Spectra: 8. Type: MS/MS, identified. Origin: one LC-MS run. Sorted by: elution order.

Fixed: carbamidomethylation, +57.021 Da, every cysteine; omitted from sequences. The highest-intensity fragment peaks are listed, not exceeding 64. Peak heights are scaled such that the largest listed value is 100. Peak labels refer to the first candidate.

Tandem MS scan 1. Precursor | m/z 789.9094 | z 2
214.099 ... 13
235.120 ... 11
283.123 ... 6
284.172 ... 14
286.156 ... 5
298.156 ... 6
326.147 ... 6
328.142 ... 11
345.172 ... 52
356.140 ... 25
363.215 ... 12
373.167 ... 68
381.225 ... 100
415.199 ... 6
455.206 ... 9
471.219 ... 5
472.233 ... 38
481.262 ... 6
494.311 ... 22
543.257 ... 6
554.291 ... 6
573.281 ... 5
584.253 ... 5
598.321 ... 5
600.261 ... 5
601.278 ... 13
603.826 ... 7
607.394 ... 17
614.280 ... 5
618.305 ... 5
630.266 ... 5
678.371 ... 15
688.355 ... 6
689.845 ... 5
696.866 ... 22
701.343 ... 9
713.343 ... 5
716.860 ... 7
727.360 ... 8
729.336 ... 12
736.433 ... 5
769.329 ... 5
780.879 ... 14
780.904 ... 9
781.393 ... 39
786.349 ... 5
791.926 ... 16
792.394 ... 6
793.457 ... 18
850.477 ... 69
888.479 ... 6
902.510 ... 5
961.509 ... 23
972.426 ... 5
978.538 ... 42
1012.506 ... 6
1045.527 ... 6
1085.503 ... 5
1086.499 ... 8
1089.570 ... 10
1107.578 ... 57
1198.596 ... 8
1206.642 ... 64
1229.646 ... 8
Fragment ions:
- 284.172: y2 +HK
- 381.225: y3 +P
- 494.311: y4 +L
- 607.394: y5 +L
- 736.433: y6 +E
- 793.457: y7 +G
- 850.477: y8 +G
- 978.538: y9 +Q
- 1107.578: y10 +E
- 554.291: y10²⁺
- 1206.642: y11 +V
- 603.826: y11²⁺
- 696.866: y12²⁺ +W
- 373.167: b2 +WW
- 472.233: b3 +V
- 601.278: b4 +E
- 729.336: b5 +Q
- 786.349: b6 +G
- 972.426: b8 +GE
- 1085.503: b9 +L
- 1198.596: b10 +L
- 716.860: b12²⁺ +PH
- 363.215: y3-H2O
- 961.509: y9-NH3
- 481.262: y9-NH3²⁺
- 1089.570: y10-H2O
- 688.355: y12-NH3²⁺
- 769.329: b6-NH3
- 345.172: a2
- 573.281: a4
- 701.343: a5
- 780.904: prec-H2O²⁺
- 781.393: prec-NH3²⁺
- 235.120: int(PH)
- 286.156: int(WV)
- 415.199: int(WVE)
- 543.257: int(WVEQ)
Proposed peptides:
#1 WWVEQGGELLPHK [0.99]
Elemental formula: C75H107N19O19
Theoretical neutral mass: 1577.7991 Da

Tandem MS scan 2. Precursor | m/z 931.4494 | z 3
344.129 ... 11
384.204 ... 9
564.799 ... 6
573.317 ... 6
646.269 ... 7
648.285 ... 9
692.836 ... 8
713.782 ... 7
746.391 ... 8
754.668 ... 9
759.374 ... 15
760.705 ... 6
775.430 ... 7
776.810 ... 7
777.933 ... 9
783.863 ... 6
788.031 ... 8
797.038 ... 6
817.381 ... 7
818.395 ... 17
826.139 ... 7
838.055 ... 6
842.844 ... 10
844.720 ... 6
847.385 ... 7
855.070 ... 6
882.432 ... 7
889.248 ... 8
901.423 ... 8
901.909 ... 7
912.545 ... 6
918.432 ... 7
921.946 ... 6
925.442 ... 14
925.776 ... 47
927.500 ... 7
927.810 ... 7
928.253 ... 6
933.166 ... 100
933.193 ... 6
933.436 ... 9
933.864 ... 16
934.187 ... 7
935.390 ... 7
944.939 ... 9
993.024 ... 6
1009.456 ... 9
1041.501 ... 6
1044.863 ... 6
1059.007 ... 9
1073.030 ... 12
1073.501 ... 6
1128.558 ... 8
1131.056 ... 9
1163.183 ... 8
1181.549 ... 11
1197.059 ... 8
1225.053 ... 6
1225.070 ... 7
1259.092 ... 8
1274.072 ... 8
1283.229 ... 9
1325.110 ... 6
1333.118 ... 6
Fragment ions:
- 775.430: y7
- 1128.558: y10 +HSE
- 759.374: y13²⁺ +FNQ
- 1073.030: y19²⁺
- 648.285: b5
- 818.395: b7 +GL
- 901.423: b15²⁺
- 944.939: b16²⁺ +S
- 1009.456: b17²⁺ +E
- 1073.501: b18²⁺ +Q
- 1274.072: b22²⁺
- 384.204: b3-H2O
- 925.442: prec-H2O³⁺
- 925.776: prec-NH3³⁺
Proposed peptides:
#1 KSWMDGLTIQDFNQHSEQNTSVVK [0.90]
Elemental formula: C120H186N34O41S
Theoretical neutral mass: 2791.3235 Da

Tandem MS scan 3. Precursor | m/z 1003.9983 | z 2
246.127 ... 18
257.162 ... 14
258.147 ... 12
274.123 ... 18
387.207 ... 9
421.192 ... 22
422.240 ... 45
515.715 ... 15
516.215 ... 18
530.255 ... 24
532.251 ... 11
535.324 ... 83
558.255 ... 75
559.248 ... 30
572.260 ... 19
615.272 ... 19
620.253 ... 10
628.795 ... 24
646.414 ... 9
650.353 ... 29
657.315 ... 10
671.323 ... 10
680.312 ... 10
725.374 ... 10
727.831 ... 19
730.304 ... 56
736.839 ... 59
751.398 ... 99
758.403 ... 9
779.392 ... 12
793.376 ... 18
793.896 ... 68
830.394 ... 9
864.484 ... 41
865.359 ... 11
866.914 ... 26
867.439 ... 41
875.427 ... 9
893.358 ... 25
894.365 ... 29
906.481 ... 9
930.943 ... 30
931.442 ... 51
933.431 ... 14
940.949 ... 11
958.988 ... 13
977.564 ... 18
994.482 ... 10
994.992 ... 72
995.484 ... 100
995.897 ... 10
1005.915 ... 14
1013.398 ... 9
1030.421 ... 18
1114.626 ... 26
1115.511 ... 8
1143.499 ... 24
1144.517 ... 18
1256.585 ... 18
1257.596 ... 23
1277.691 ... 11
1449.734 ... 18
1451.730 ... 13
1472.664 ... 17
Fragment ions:
- 422.240: y3 +FQK
- 535.324: y4 +I
- 650.353: y5 +D
- 751.398: y6 +T
- 864.484: y7 +L
- 977.564: y8 +I
- 1114.626: y9 +H
- 1277.691: y10 +Y
- 1449.734: y12 +GD
- 725.374: y12²⁺
- 793.896: y13²⁺ +H
- 867.439: y14²⁺ +F
- 274.123: b2 +CI
- 421.192: b3 +F
- 558.255: b4 +H
- 615.272: b5 +G
- 730.304: b6 +D
- 893.358: b7 +Y
- 1030.421: b8 +H
- 515.715: b8²⁺
- 1143.499: b9 +I
- 572.260: b9²⁺
- 1256.585: b10 +L
- 628.795: b10²⁺
- 1472.664: b12 +TD
- 736.839: b12²⁺
- 793.376: b13²⁺ +I
- 866.914: b14²⁺ +F
- 930.943: b15²⁺ +Q
- 257.162: y2-H2O
- 258.147: y2-NH3
- 727.831: b12-H2O²⁺
- 246.127: a2
- 530.255: a4
- 1115.511: a9
- 994.992: prec-H2O²⁺
- 995.484: prec-NH3²⁺
- 516.215: b8²⁺ iso1
- 894.365: b7 iso1
- 931.442: b15²⁺ iso1
- 1257.596: b10 iso1
Proposed peptides:
#1 CIFHGDYHILTDIFQK [0.99]
Elemental formula: C93H135N23O25S
Theoretical neutral mass: 2005.9720 Da

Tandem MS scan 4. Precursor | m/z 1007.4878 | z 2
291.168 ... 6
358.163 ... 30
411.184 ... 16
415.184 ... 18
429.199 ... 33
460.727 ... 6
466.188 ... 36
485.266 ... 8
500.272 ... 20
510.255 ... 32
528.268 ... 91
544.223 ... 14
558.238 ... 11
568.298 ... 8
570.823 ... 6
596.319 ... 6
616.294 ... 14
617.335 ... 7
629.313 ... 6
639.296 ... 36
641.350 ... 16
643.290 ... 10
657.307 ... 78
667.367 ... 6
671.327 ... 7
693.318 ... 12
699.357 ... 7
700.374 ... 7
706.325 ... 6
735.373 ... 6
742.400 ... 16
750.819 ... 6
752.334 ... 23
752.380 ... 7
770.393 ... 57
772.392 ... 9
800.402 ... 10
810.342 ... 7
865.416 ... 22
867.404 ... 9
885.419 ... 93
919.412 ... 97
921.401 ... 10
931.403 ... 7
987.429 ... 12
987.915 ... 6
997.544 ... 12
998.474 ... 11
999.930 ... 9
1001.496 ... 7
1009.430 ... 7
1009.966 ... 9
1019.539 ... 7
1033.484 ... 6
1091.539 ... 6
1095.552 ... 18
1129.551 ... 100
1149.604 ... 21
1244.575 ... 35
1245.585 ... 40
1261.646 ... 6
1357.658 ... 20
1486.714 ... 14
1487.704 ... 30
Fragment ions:
- 466.188: y3 +CMR
- 693.318: y5 +NI
- 919.412: y7 +PE
- 1129.551: y9 +PL
- 1244.575: y10 +D
- 1357.658: y11 +L
- 1486.714: y12 +E
- 358.163: b3 +ELD
- 429.199: b4 +A
- 528.268: b5 +V
- 657.307: b6 +E
- 770.393: b7 +L
- 885.419: b8 +D
- 1095.552: b10 +PL
- 411.184: b4-H2O
- 510.255: b5-H2O
- 639.296: b6-H2O
- 752.380: b7-H2O
- 867.404: b8-H2O
- 500.272: a5
- 629.313: a6
- 742.400: a7
- 998.474: prec-H2O²⁺
- 415.184: int(DAVE)
- 1245.585: y10 iso1
Proposed peptides:
#1 ELDAVELDPLPENICMR [0.99]
Elemental formula: C85H140N22O30S2
Theoretical neutral mass: 2012.9547 Da

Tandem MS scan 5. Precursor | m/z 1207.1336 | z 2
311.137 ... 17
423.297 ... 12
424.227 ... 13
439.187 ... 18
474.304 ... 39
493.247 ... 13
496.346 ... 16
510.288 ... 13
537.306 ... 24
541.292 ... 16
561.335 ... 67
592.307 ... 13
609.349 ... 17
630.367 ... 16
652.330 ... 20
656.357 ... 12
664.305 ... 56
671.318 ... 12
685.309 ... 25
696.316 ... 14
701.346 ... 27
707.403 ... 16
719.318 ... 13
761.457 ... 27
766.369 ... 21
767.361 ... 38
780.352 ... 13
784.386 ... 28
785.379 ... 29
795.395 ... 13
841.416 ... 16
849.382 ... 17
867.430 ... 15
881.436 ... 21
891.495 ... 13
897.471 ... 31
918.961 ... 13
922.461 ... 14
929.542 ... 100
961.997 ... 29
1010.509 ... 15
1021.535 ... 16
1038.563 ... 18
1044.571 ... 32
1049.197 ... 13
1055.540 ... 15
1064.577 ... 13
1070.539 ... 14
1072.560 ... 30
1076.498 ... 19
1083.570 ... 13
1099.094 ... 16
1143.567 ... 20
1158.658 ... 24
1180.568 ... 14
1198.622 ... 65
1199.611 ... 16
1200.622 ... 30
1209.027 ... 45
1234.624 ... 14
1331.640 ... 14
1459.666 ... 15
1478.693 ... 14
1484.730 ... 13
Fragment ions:
- 474.304: y4
- 561.335: y5 +S
- 761.457: y7 +SL
- 929.542: y9 +PA
- 1044.571: y10 +D
- 685.309: b6
- 784.386: b7 +V
- 897.471: b8 +L
- 1055.540: b10 +SA
- 1484.730: b14
- 311.137: b3-H2O
- 766.369: b7-H2O
- 767.361: b7-NH3
- 1198.622: prec-NH3²⁺
Proposed peptides:
#1 EAQLNEVLSASNLDPASLSVVTR [0.90]
Elemental formula: C102H173N29O38
Theoretical neutral mass: 2412.2496 Da

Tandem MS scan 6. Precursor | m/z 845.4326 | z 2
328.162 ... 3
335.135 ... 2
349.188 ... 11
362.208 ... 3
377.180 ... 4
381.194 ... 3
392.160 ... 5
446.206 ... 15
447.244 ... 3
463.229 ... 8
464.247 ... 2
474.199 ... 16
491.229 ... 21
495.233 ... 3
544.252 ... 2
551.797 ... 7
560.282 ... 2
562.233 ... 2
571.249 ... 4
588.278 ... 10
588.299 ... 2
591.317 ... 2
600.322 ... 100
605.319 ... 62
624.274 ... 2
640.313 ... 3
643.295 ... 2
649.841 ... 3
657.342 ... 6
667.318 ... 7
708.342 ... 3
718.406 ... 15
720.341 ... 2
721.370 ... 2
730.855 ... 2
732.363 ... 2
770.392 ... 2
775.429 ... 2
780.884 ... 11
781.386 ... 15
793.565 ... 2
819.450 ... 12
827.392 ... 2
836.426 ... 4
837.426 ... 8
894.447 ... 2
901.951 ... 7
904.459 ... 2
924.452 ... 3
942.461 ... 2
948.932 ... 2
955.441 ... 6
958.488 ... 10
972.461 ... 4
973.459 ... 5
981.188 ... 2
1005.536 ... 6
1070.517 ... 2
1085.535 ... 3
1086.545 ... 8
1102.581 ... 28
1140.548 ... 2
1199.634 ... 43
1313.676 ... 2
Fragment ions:
- 605.319: y4
- 718.406: y5 +L
- 819.450: y6 +T
- 1005.536: y7 +W
- 1102.581: y8 +P
- 551.797: y8²⁺
- 1199.634: y9 +P
- 600.322: y9²⁺
- 1313.676: y10 +N
- 657.342: y10²⁺
- 377.180: b4
- 491.229: b5 +N
- 588.278: b6 +P
- 972.461: b9 +PWT
- 1085.535: b10 +L
- 588.299: y4-NH3
- 591.317: y9-H2O²⁺
- 474.199: b5-NH3
- 571.249: b6-NH3
- 667.318: b7-H2O
- 955.441: b9-NH3
- 349.188: a4
- 463.229: a5
- 560.282: a6
- 836.426: prec-H2O²⁺
- 335.135: int(GYN)
- 381.194: int(PPW)
- 495.233: int(NPPW)
- 973.459: b9 iso1
Proposed peptides:
#1 VGGYNPPWTLPWFR [0.99]
Elemental formula: C84H112N20O18
Theoretical neutral mass: 1688.8463 Da

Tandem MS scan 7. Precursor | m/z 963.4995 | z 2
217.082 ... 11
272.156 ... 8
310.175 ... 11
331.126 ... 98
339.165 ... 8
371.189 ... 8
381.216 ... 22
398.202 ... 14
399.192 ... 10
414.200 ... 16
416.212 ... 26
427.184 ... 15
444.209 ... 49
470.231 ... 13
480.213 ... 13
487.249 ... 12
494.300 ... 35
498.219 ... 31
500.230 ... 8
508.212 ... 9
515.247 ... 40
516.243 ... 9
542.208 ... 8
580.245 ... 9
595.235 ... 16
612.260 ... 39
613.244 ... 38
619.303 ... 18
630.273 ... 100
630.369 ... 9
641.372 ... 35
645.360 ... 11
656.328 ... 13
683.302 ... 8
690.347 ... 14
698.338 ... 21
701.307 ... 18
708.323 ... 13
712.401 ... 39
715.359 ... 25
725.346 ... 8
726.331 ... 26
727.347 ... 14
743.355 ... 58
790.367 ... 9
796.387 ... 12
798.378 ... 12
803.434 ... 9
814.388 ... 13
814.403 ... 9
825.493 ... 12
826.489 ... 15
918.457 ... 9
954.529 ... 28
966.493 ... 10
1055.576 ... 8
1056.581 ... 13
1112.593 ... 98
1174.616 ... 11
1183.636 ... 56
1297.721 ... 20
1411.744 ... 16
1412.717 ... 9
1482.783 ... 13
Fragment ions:
- 310.175: y2 +YK
- 381.216: y3 +A
- 494.300: y4 +L
- 641.372: y5 +F
- 712.401: y6 +A
- 825.493: y7 +L
- 954.529: y8 +E
- 1055.576: y9 +T
- 1112.593: y10 +G
- 1183.636: y11 +A
- 1411.744: y13 +DI
- 1482.783: y14 +A
- 217.082: b2 +SE
- 331.126: b3 +N
- 444.209: b4 +I
- 515.247: b5 +A
- 630.273: b6 +D
- 743.355: b7 +I
- 814.388: b8 +A
- 427.184: b4-NH3
- 498.219: b5-NH3
- 612.260: b6-H2O
- 613.244: b6-NH3
- 725.346: b7-H2O
- 726.331: b7-NH3
- 796.387: b8-H2O
- 416.212: a4
- 487.249: a5
- 715.359: a7
- 371.189: int(ADIA)
- 414.200: int(NIAD)
Proposed peptides:
#1 SENIADIAGTELAFLAYK [0.99]
Elemental formula: C87H136N20O29
Theoretical neutral mass: 1924.9782 Da

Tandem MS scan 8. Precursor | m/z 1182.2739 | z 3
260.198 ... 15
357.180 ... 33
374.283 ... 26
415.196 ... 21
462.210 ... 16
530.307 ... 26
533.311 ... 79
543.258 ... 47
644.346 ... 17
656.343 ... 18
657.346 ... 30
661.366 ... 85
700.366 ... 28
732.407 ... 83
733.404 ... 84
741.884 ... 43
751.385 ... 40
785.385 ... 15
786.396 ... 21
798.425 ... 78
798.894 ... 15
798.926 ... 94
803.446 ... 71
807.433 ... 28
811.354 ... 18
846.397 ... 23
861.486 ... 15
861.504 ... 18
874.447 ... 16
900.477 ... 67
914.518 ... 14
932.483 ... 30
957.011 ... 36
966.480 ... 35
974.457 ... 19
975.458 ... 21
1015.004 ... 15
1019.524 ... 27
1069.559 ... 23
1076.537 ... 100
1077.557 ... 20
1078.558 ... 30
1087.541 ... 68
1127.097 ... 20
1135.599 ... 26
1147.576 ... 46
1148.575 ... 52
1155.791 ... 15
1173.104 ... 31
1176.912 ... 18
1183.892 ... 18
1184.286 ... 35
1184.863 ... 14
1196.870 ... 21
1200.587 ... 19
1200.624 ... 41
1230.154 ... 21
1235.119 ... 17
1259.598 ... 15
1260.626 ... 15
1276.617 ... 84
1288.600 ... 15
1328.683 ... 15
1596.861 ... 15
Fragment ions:
- 260.198: y2 +LK
- 533.311: y4 +CL
- 661.366: y5 +Q
- 732.407: y6 +A
- 803.446: y7 +A
- 932.483: y8 +E
- 1019.524: y9 +S
- 1076.537: y10 +G
- 1147.576: y11 +A
- 1276.617: y12 +E
- 644.346: y5-NH3
- 1259.598: y12-NH3
- 974.457: y17-H2O²⁺
- 415.196: int(WLD)
- 543.258: int(WLDQ)
- 1148.575: y11 iso1
Proposed peptides:
#1 QLINDLDQIIQATLWLDQM[Oxidation]EAGSEAAQCLLK [0.90]
Elemental formula: C153H250N40O52S2
Theoretical neutral mass: 3543.7589 Da

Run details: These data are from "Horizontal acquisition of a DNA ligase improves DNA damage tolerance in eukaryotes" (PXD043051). Sample species: Adineta vaga. Sample details: material: whole animal soluble protein extract. Peptides were generated by digestion with trypsin. Run on timsTOF Pro.